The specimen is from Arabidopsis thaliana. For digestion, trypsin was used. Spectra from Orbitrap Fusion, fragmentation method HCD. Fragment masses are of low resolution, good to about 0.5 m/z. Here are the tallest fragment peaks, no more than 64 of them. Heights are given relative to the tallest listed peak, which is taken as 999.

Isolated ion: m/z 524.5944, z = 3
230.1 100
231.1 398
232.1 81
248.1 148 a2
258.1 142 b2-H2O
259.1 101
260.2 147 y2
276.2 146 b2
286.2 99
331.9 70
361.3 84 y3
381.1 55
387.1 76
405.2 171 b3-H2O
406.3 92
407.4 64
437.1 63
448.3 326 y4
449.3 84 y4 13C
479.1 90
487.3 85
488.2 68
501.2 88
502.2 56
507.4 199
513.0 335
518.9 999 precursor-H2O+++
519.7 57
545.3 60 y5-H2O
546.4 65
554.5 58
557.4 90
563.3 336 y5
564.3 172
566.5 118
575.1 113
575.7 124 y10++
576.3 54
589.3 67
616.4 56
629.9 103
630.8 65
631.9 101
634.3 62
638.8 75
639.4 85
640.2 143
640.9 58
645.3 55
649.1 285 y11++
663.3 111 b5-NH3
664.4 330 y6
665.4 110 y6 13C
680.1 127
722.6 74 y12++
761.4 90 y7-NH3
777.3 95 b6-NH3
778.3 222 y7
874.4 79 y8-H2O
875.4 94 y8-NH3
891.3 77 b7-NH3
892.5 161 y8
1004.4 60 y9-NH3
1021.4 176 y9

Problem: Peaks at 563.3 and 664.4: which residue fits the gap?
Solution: With a residue mass of 101.0, threonine (T) matches the gap of 101.1.

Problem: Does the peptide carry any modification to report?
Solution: Nope.

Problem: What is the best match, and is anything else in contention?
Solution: QFFKENNTDSTIK (0.99)